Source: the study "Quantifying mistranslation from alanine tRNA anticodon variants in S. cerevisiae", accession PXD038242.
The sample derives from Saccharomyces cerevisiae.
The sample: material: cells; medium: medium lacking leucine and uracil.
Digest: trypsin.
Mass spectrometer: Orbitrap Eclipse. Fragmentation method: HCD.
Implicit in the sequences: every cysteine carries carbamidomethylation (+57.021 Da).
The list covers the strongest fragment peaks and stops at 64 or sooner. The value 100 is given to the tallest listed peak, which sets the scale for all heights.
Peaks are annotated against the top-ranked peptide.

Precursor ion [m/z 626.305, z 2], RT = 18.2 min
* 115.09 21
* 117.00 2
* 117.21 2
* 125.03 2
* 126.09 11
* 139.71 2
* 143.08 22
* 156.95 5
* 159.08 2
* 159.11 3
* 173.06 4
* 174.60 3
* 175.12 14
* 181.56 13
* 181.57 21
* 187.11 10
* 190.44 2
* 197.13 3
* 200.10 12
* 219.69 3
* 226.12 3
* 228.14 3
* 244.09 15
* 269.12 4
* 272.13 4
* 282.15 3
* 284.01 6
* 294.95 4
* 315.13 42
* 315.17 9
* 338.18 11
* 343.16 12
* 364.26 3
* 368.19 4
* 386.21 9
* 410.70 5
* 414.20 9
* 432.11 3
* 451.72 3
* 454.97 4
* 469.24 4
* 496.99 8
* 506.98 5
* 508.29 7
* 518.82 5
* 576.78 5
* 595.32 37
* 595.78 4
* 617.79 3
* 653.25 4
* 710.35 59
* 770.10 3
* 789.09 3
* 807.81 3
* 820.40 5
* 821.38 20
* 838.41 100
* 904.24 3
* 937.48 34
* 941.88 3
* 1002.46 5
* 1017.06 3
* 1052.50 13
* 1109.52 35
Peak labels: 115.09 is a2 | 126.09 is immonium K(ac)-NH3 | 143.08 is b2 | 173.06 is internal GD | 175.12 is y1 | 200.10 is b3 | 228.14 is internal VQ | 244.09 is internal QD | 272.13 is internal GDV | 315.13 is b4 | 338.18 is y2 | 343.16 is internal DVQ | 386.21 is a5 | 410.70 is y6-H2O++ | 414.20 is b5 | 469.24 is y7++ | 508.29 is y3 | 595.32 is y4 | 617.79 is p-NH3++ | 710.35 is y5 | 820.40 is y6-H2O | 821.38 is y6-NH3 | 838.41 is y6 | 937.48 is y7 | 1052.50 is y8 | 1109.52 is y9
Leading candidate: AAGDVQDSK(ac)YR (99%)
Modified residues: acetylation on K9 | Theoretical neutral mass: 1250.5891 Da | Share of listed intensity explained: 75% | Bond coverage: 9 of 10 | Source protein: Thioredoxin reductase 1 (TRR1, P29509) | Protein positions: 285-295 | Taxon: Saccharomyces cerevisiae | Observed mass: 1250.595 Da | Termini: one end was not made by the enzyme | Order not shown by the fragments: none